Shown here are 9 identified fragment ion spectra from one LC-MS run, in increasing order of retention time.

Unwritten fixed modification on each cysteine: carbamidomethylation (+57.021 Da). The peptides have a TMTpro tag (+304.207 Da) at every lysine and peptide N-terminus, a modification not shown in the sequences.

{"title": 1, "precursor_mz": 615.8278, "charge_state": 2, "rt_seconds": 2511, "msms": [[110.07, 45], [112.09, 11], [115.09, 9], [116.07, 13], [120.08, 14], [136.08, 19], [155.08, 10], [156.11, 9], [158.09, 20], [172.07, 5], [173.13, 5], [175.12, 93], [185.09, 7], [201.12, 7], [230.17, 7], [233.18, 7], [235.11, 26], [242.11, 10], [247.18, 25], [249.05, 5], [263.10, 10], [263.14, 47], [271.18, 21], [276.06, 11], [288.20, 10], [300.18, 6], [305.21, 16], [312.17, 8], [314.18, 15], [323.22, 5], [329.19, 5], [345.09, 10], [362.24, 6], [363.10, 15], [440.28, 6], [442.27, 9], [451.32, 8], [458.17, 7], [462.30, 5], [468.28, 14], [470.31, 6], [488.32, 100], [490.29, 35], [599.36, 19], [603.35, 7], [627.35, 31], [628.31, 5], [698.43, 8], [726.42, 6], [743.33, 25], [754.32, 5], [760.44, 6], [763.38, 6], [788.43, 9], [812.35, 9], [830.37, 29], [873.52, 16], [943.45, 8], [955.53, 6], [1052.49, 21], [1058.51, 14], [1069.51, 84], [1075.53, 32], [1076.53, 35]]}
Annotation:
- 175.12: y1+
- 288.20: y2+
- 488.32: y4+
- 603.35: y5+
- 763.38: y6+
- 468.28: b1+
- 628.31: b2+
- 743.33: b3+
- 830.37: b4+
- 943.45: b5+
- 158.09: y1-NH3+
- 271.18: y2-NH3+
- 470.31: y4-H2O+
- 812.35: b4-H2O+
- 440.28: a1+
- 345.09: int CDS-H2O
- 363.10: int CDS
- 112.09: imm R-NH3
- 136.08: imm Y
- 305.21: whole tag
Best candidate: YCDSILR 99%
Modifications: only the fixed ones
Cleavages seen: 6 of 6
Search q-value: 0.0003

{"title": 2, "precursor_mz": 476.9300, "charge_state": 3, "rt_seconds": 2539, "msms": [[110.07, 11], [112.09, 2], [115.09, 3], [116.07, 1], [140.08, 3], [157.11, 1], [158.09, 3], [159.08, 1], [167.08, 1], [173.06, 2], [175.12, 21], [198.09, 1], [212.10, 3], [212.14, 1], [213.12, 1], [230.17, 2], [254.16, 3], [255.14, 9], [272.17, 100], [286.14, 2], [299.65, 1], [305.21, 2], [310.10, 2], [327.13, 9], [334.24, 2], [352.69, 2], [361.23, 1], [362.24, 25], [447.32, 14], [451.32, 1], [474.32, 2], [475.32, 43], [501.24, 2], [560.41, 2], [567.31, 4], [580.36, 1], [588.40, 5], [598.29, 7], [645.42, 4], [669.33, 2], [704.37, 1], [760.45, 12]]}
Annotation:
- 175.12: y1+
- 272.17: y2+
- 501.24: y4+
- 598.29: y5+
- 299.65: y5++
- 669.33: y6+
- 362.24: b1+
- 475.32: b2+
- 588.40: b3+
- 645.42: b4+
- 760.45: b5+
- 157.11: y1-H2O+
- 158.09: y1-NH3+
- 254.16: y2-H2O+
- 255.14: y2-NH3+
- 334.24: a1+
- 447.32: a2+
- 560.41: a3+
- 173.06: int GD
- 212.10: int PN
- 286.14: int LGD
- 327.13: int PND
- 112.09: imm R-NH3
- 305.21: whole tag
Best candidate: GLLGDAPNDPR 99%
Modifications: only the fixed ones
Cleavages seen: 9 of 10
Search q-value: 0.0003

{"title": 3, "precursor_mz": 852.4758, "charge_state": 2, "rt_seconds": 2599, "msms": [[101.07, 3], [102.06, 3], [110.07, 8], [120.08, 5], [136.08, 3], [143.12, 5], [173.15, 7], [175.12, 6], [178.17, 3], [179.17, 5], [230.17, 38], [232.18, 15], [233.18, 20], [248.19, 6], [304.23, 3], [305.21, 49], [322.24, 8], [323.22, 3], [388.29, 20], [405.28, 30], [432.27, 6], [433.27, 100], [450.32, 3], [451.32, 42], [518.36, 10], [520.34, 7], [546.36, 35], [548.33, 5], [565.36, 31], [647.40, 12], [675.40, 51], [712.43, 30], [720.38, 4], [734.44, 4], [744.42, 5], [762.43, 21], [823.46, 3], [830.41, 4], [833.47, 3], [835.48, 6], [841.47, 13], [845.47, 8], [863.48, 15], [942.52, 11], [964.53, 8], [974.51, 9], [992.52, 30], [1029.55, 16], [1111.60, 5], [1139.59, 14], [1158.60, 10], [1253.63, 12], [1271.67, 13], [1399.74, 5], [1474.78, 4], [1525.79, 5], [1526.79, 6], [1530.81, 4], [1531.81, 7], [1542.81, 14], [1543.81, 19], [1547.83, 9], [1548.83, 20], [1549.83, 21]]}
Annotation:
- 451.32: y1+
- 565.36: y2+
- 712.43: y3+
- 841.47: y4+
- 942.52: y5+
- 1029.55: y6+
- 1158.60: y7+
- 1271.67: y8+
- 433.27: b1+
- 546.36: b2+
- 675.40: b3+
- 762.43: b4+
- 863.48: b5+
- 992.52: b6+
- 1139.59: b7+
- 1253.63: b8+
- 548.33: y2-NH3+
- 823.46: y4-H2O+
- 744.42: b4-H2O+
- 845.47: b5-H2O+
- 974.51: b6-H2O+
- 405.28: a1+
- 518.36: a2+
- 647.40: a3+
- 734.44: a4+
- 835.48: a5+
- 964.53: a6+
- 101.07: imm Q
- 102.06: imm E
- 120.08: imm F
- 305.21: whole tag
Best candidate: QLESTEFNK 99%
Modifications: only the fixed ones
Cleavages seen: 8 of 8
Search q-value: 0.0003

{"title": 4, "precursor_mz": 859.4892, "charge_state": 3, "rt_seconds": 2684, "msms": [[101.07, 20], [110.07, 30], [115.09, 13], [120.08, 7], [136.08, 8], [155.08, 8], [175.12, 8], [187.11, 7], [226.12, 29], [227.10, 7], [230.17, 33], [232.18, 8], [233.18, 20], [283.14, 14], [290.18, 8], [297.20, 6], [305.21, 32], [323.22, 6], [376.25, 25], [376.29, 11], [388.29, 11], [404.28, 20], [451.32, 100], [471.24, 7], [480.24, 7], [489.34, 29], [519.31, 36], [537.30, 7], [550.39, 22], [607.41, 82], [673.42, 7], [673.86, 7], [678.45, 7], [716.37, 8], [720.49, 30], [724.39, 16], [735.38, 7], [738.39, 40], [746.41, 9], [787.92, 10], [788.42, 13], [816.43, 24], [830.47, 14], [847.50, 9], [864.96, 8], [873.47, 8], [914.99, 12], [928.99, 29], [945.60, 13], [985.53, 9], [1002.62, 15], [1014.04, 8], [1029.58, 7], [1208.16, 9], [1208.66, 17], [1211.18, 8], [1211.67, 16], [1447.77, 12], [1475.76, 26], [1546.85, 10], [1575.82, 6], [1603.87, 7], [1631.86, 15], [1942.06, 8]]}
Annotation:
- 451.32: y1+
- 550.39: y2+
- 607.41: y3+
- 720.49: y4+
- 945.60: y6+
- 1002.62: y7+
- 1029.58: y17++
- 404.28: b1+
- 519.31: b2+
- 847.50: b5+
- 537.30: b7++
- 673.86: b10++
- 1475.76: b11+
- 738.39: b11++
- 787.92: b12++
- 1631.86: b13+
- 816.43: b13++
- 864.96: b14++
- 928.99: b15++
- 985.53: b16++
- 1014.04: b17++
- 830.47: b5-NH3+
- 376.29: a1+
- 1447.77: a11+
- 155.08: int GP
- 226.12: int PQ
- 227.10: int PE
- 283.14: int GPQ
- 101.07: imm Q
- 305.21: whole tag
- 788.42: b12++ isotope
Best candidate: VDATRPEATTEVGPQIGVK 99%
Modifications: only the fixed ones
Cleavages seen: 13 of 18
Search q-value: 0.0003

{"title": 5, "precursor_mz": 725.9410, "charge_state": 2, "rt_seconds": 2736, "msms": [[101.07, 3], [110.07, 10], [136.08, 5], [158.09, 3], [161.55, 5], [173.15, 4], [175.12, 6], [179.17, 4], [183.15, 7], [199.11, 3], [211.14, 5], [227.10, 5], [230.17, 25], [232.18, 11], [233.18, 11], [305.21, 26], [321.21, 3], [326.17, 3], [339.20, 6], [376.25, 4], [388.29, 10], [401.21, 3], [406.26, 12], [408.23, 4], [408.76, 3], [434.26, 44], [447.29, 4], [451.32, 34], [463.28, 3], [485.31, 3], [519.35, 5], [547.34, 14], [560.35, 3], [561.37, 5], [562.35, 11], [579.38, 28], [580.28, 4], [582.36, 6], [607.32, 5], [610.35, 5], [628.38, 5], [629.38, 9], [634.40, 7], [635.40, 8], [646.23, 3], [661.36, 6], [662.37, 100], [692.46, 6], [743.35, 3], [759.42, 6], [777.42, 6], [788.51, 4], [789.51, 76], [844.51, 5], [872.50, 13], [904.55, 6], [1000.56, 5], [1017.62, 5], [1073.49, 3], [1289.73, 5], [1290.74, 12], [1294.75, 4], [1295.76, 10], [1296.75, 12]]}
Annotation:
- 451.32: y1+
- 579.38: y2+
- 692.46: y3+
- 789.51: y4+
- 904.55: y5+
- 1017.62: y6+
- 434.26: b1+
- 547.34: b2+
- 662.37: b3+
- 759.42: b4+
- 872.50: b5+
- 1000.56: b6+
- 561.37: y2-H2O+
- 562.35: y2-NH3+
- 406.26: a1+
- 519.35: a2+
- 844.51: a5+
- 183.15: int PI-CO
- 211.14: int PI
- 326.17: int LDP
- 339.20: int PIQ
- 101.07: imm Q
- 305.21: whole tag
Best candidate: ELDPIQK 99%
Modifications: only the fixed ones
Cleavages seen: 6 of 6
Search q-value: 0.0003

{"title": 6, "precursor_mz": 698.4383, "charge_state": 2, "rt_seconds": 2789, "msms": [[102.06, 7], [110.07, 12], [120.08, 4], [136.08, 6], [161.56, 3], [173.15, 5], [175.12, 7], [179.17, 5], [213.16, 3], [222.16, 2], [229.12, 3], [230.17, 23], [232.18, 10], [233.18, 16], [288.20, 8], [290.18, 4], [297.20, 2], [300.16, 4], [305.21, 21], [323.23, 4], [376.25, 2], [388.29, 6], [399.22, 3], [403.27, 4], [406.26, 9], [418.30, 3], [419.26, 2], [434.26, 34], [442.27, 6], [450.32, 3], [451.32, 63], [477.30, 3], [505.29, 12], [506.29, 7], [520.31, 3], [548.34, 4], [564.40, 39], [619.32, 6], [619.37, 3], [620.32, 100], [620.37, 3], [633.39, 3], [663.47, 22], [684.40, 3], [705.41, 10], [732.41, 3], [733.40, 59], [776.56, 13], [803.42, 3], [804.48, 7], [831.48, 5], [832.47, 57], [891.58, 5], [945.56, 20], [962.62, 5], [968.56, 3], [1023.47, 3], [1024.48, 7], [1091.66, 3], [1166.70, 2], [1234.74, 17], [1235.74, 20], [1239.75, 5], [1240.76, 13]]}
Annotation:
- 451.32: y1+
- 564.40: y2+
- 663.47: y3+
- 776.56: y4+
- 891.58: y5+
- 962.62: y6+
- 434.26: b1+
- 505.29: b2+
- 620.32: b3+
- 733.40: b4+
- 832.47: b5+
- 945.56: b6+
- 406.26: a1+
- 477.30: a2+
- 705.41: a4+
- 804.48: a5+
- 213.16: int IV
- 229.12: int DI
- 300.16: int ADI
- 399.22: int ADIV
- 102.06: imm E
- 305.21: whole tag
Best candidate: EADIVIK 99%
Modifications: only the fixed ones
Cleavages seen: 6 of 6
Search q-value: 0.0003

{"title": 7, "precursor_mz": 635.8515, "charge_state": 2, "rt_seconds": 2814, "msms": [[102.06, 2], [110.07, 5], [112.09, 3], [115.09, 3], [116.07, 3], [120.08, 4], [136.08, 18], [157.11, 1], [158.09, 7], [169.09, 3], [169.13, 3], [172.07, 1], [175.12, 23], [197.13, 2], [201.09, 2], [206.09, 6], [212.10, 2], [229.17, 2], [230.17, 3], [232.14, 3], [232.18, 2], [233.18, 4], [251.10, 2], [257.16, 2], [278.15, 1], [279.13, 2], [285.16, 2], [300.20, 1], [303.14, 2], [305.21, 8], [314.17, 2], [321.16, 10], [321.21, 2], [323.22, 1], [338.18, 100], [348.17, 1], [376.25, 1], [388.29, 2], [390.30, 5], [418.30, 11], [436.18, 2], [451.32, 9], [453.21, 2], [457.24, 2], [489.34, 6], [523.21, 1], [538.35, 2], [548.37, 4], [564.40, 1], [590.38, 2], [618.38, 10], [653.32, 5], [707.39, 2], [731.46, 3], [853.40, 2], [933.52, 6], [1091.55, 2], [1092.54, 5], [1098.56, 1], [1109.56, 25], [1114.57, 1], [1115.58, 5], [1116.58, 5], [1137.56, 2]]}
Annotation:
- 175.12: y1+
- 338.18: y2+
- 453.21: y3+
- 653.32: y5+
- 853.40: y7+
- 418.30: b1+
- 489.34: b2+
- 618.38: b3+
- 731.46: b4+
- 933.52: b6+
- 157.11: y1-H2O+
- 158.09: y1-NH3+
- 321.16: y2-NH3+
- 436.18: y3-NH3+
- 523.21: y4-NH3+
- 390.30: a1+
- 590.38: a3+
- 201.09: int AE
- 314.17: int AEL
- 102.06: imm E
- 112.09: imm R-NH3
- 136.08: imm Y
- 305.21: whole tag
Best candidate: LAELSDYR 99%
Modifications: only the fixed ones
Cleavages seen: 7 of 7
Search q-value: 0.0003

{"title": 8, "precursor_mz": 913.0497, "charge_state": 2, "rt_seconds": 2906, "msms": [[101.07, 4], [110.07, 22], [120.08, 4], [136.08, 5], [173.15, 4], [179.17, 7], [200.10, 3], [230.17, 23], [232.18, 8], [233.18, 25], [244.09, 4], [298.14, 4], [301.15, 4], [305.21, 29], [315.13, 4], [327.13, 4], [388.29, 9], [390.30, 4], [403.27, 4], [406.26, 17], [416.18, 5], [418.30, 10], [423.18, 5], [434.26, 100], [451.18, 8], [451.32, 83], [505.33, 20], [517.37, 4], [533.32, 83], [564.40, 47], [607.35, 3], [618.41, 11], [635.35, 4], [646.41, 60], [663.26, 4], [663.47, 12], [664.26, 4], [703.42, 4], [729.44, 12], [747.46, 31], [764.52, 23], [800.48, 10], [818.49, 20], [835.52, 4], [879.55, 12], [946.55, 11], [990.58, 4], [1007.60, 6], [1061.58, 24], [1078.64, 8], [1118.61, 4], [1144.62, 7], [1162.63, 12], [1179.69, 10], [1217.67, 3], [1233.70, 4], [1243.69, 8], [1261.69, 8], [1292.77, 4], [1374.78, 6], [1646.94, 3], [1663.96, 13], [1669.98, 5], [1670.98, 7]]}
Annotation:
- 451.32: y1+
- 564.40: y2+
- 663.47: y3+
- 764.52: y4+
- 879.55: y5+
- 1007.60: y6+
- 1078.64: y7+
- 1179.69: y8+
- 1292.77: y9+
- 434.26: b1+
- 533.32: b2+
- 646.41: b3+
- 747.46: b4+
- 818.49: b5+
- 946.55: b6+
- 1061.58: b7+
- 1162.63: b8+
- 1261.69: b9+
- 1374.78: b10+
- 990.58: y6-NH3+
- 729.44: b4-H2O+
- 800.48: b5-H2O+
- 1144.62: b8-H2O+
- 1243.69: b9-H2O+
- 406.26: a1+
- 505.33: a2+
- 618.41: a3+
- 1233.70: a9+
- 200.10: int AQ
- 244.09: int QD
- 301.15: int TAQ
- 315.13: int AQD
- 416.18: int TAQD
- 101.07: imm Q
- 305.21: whole tag
Best candidate: EVITAQDTVIK 99%
Modifications: only the fixed ones
Cleavages seen: 10 of 10
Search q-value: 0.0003

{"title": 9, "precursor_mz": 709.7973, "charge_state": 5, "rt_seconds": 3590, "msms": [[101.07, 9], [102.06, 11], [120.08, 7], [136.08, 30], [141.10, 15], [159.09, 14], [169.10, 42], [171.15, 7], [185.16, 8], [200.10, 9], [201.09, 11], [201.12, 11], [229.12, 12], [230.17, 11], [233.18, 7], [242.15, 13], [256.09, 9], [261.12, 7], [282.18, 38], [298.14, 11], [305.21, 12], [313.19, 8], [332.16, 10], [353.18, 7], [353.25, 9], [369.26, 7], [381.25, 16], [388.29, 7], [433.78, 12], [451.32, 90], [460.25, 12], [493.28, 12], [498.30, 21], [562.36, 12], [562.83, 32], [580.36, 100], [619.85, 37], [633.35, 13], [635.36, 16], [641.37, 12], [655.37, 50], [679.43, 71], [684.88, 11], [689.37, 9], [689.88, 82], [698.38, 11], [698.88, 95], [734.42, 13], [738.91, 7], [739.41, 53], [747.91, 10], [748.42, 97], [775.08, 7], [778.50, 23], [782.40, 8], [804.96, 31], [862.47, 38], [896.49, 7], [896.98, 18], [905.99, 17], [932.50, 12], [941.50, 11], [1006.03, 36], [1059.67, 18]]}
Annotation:
- 451.32: y1+
- 580.36: y2+
- 679.43: y3+
- 778.50: y4+
- 1059.67: y7+
- 369.26: b1++
- 433.78: b2++
- 498.30: b3++
- 562.83: b4++
- 619.85: b5++
- 655.37: b6++
- 698.88: b7++
- 748.42: b8++
- 804.96: b9++
- 862.47: b10++
- 905.99: b11++
- 941.50: b12++
- 1006.03: b13++
- 562.36: y2-H2O+
- 689.88: b7-H2O++
- 739.41: b8-H2O++
- 896.98: b11-H2O++
- 932.50: b12-H2O++
- 141.10: int PA-CO
- 169.10: int PA
- 200.10: int QA
- 201.09: int AE
- 201.12: int ID-CO
- 229.12: int ID
- 242.15: int LQ
- 261.12: int YP
- 282.18: int PAL
- 313.19: int LQA
- 332.16: int AYP
- 381.25: int PALV
- 101.07: imm Q
- 102.06: imm E
- 136.08: imm Y
- 305.21: whole tag
Best candidate: KEEENASVIDSAELQAYPALVVEK 99%
Modifications: only the fixed ones
Cleavages seen: 18 of 23
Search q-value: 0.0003

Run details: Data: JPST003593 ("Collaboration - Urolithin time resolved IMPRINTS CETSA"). The sample under study is from Homo sapiens. Time-resolved IMPRINTS-CETSA was used to profile changes in protein thermal stability and abundance in HEK293 cells treated with urolithin. Cells from three biological replicates treated with DMSO or urolithin for 30 min, 2 h, 6 h and 12 h were heated and multiplexed with TMT16 labels, and each multiplex was fractionated before LC-MS. Recorded for this sample: strain: HEK293; material: cells; fraction: 8. Enzyme: trypsin. Which instrument and fragmentation? Q Exactive and HCD.